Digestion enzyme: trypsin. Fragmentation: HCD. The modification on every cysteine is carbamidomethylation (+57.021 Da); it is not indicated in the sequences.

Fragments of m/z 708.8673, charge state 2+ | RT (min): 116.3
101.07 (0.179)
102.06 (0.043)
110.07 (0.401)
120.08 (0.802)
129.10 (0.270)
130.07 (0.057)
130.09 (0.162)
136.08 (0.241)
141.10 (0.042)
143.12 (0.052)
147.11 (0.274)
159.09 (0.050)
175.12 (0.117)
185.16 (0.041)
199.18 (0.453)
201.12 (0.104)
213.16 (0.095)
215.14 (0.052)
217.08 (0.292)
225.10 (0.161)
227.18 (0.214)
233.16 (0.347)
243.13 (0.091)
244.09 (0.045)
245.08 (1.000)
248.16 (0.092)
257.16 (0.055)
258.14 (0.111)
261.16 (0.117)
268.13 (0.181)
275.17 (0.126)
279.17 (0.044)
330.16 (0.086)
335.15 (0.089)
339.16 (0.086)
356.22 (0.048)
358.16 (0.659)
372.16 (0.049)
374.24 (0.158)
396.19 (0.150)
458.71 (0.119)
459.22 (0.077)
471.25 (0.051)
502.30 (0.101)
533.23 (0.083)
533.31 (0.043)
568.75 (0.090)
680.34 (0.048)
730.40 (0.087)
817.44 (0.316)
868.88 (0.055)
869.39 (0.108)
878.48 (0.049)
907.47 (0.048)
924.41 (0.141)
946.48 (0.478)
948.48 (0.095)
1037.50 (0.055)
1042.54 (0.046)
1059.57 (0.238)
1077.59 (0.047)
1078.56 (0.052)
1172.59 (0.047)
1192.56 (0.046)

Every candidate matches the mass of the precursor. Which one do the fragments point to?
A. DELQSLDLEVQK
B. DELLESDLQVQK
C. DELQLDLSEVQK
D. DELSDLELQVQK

Choose B, DELLESDLQVQK. b and y ions matched: 6 for A, 11 for B, 6 for C and 7 for D.

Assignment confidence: 0.99
Fragment matches: 147.11 (y1); 275.17 (y2); 374.24 (y3); 502.30 (y4); 730.40 (y6); 817.44 (y7); 946.48 (y8); 1059.57 (y9); 245.08 (b2); 358.16 (b3); 471.25 (b4); 129.10 (y1-H2O); 130.09 (y1-NH3); 257.16 (y2-H2O); 258.14 (y2-NH3); 1042.54 (y9-NH3); 217.08 (a2); 330.16 (a3); 199.18 (internal LL-CO); 215.14 (internal EL-CO); 227.18 (internal LL); 243.13 (internal EL); 356.22 (internal ELL); 101.07 (Q immonium); 102.06 (E immonium)